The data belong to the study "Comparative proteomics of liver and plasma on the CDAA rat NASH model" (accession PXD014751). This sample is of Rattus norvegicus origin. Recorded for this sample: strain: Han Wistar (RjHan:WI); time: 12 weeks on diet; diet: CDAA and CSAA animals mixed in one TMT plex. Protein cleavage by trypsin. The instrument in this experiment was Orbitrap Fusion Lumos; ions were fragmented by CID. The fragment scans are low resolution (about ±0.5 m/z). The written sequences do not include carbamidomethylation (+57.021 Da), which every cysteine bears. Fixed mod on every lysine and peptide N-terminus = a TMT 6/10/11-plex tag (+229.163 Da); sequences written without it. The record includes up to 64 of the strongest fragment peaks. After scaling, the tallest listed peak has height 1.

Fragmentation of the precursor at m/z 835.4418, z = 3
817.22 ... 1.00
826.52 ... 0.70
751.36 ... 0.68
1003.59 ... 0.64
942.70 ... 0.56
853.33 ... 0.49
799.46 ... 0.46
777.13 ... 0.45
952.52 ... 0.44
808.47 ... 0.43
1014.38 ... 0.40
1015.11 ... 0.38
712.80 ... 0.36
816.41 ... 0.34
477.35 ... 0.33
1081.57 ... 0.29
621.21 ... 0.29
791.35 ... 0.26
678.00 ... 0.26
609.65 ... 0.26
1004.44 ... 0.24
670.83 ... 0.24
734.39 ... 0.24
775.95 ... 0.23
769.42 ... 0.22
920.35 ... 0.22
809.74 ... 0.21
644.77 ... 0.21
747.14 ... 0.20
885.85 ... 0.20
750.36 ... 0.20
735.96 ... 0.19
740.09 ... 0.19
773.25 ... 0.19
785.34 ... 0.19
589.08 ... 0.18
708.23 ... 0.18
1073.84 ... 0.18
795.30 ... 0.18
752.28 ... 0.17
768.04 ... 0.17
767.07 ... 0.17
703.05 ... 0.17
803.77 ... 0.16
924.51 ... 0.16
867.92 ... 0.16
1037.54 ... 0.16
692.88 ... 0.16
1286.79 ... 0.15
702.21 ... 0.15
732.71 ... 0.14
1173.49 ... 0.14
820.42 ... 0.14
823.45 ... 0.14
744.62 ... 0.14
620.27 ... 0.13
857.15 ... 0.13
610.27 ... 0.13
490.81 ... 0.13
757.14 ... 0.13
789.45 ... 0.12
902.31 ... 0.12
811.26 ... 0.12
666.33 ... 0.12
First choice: YIDIGPN(+0.98)GLLHEVTCDTK (confidence 0.95)
Modifications: deamidation on N7 | Elemental formula: C105[13C]8H180N24[15N]2O35S | Monoisotopic mass: 2503.3034 Da | Backbone bonds with an ion: 10 of 17 | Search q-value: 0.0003 | Precursor neutral mass: 2503.304 Da | Order taken from the database: Y1-D3, P6-N7, G8-L9, T14-D16, T17-K18
Annotation: y2 (477.35), y5 (853.33), y6 (952.52), y7 (1081.57), y9^2 (666.33), y11^2 (751.36), y14^2 (885.85), y15^2 (942.70), b3 (621.21), b4 (734.39), b5 (791.35), b7 (1003.59), b9 (1173.49), b10 (1286.79), b11^2 (712.80), b12^2 (777.13), b13^2 (826.52), b16^2 (1014.38), b12-18^2 (768.04), b7 isotope (1004.44)